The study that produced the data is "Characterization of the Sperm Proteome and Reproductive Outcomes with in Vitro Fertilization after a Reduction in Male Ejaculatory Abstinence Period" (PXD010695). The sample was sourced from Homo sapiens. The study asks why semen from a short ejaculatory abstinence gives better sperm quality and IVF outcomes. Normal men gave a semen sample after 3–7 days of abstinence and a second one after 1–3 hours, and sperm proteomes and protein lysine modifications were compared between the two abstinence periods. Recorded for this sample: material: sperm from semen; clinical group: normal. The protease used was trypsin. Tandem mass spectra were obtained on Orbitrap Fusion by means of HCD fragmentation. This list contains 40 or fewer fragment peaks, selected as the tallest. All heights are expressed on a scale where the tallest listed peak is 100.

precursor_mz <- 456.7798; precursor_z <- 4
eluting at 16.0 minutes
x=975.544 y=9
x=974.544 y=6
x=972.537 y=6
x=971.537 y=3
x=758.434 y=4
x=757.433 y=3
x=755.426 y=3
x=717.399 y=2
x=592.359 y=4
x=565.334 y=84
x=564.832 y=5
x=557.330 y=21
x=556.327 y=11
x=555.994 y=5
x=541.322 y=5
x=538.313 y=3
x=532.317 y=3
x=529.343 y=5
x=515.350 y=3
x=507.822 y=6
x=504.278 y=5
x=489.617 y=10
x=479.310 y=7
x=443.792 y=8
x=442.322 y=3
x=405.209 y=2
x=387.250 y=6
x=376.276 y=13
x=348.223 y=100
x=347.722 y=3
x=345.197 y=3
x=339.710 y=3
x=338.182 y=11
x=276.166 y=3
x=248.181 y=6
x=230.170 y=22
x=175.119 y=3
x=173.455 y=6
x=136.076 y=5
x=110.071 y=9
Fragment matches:
- 136.08: Y immonium
- 230.17: cleaved tag
- 339.71: y3-NH3(2+)
- 345.20: b1
- 348.22: y3(2+)
- 376.28: y1
- 387.25: b3(2+)
- 443.79: b4(2+)
- 507.82: b5(2+)
- 515.35: y2-NH3
- 556.33: b6-H2O(2+)
- 565.33: b6(2+)
Matches:
1) [TMT6plex]-DK[TMT6plex]ALQDYRK[TMT6plex], probability 99%
Modified residues: a TMT 6/10/11-plex tag on the N-terminus, a TMT 6/10/11-plex tag on K2 and a TMT 6/10/11-plex tag on K9 | Elemental formula: C73[13C]12H141N18[15N]3O22 | Calculated monoisotopic mass: 1823.0874 Da | Error: +1.5 ppm | Intensity explained: 64% | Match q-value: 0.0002 | Source protein: 26S proteasome regulatory subunit 10B (PSMC6, P62333) | Residues: 6-14 | Organism: Homo sapiens | Precursor neutral mass: 1823.090 Da